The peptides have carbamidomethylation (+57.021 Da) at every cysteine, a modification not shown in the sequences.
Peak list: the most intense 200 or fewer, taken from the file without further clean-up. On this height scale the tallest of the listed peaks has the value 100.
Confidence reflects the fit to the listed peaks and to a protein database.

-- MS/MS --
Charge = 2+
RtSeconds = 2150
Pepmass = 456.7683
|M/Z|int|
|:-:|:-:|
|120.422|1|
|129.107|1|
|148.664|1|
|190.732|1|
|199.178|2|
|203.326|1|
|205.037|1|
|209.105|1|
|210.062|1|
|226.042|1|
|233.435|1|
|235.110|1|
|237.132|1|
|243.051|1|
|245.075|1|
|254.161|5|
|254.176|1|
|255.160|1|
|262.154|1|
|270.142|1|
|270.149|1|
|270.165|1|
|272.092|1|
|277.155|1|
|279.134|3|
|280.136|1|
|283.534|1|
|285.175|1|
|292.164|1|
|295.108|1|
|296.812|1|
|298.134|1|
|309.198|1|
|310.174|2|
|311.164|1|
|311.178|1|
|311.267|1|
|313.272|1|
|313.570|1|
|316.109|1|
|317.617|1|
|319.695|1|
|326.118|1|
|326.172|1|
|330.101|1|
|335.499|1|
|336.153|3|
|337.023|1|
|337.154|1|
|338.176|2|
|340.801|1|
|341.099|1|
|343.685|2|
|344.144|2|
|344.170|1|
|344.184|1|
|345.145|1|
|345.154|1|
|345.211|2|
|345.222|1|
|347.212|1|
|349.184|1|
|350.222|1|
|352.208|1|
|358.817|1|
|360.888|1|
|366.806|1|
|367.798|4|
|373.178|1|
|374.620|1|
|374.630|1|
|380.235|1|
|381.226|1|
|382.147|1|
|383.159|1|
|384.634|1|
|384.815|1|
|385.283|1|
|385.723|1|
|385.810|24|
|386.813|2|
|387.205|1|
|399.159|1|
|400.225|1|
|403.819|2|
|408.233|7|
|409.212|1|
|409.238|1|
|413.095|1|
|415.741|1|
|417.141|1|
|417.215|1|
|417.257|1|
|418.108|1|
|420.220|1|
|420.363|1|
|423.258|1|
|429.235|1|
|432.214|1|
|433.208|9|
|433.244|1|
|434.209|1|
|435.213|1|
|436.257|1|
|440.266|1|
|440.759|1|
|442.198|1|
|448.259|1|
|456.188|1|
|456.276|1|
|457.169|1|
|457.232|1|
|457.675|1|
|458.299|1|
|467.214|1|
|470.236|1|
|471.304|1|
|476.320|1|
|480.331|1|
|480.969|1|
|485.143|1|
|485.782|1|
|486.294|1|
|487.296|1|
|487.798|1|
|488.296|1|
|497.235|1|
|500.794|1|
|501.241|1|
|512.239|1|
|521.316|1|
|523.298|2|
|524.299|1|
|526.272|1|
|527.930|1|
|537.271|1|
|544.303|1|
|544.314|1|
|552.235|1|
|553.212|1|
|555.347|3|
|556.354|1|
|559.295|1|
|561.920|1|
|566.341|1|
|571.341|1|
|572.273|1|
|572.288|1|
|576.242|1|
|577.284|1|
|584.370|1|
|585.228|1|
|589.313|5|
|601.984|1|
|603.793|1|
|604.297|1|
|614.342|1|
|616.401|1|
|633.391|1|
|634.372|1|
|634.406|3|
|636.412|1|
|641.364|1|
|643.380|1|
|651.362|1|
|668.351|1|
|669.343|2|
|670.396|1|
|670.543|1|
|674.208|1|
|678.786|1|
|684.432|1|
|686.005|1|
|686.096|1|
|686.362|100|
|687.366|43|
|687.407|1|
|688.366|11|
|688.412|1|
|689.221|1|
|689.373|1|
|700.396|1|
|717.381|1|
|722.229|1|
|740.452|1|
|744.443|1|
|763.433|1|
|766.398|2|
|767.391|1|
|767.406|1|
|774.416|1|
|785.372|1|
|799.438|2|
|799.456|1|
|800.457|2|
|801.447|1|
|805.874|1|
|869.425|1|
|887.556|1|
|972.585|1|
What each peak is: [(279.13, "y2+ +PY"), (336.15, "y3+ +G"), (433.21, "y4+ +P"), (589.31, "y5+ +R"), (686.36, "y6+ +P"), (343.69, "y6++"), (799.44, "y7+ +L"), (400.23, "y7++"), (480.33, "b4+"), (634.41, "b6+ +PG"), (572.29, "y5-NH3+"), (669.34, "y6-NH3+"), (616.40, "b6-H2O+"), (309.20, "b6-NH3++"), (199.18, "a2+"), (448.26, "prec-NH3++"), (254.16, "int PR"), (408.23, "int PRPG"), (280.14, "y2+ iso1"), (337.15, "y3+ iso1"), (344.18, "y6++ iso1"), (409.24, "int PRPG iso1"), (434.21, "y4+ iso1"), (435.21, "y4+ iso2"), (687.37, "y6+ iso1"), (688.37, "y6+ iso2"), (689.37, "y6+ iso3")]
Matches:
* LLPRPGPY 99%
Modified residues: none; Elemental formula: C44H69N11O10; Calculated mass: 911.5229 Da; Precursor mass error: -0.9 ppm; Explained intensity: 61%; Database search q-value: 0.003; Specificity: one end was not made by the enzyme; Stretches of unproven order: P7-Y8

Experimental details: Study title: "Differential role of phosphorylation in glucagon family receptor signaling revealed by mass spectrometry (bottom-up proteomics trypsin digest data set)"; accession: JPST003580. This one is from Homo sapiens. FreeStyle 293-F lysates; anti-FLAG (or streptavidin) enrichment on AssayMap Bravo; reduction, alkylation, trypsin/Lys-C digest; nanoElute C18 80 min gradient on timsTOF Pro, DDA-PASEF and DIA-PASEF; Mascot search and Skyline quantification. Experimental condition: strain: FreeStyle 293-F; material: cells; treatment: GIP (1-42); dose: 1 µM; time: 10 min. Digested with trypsin.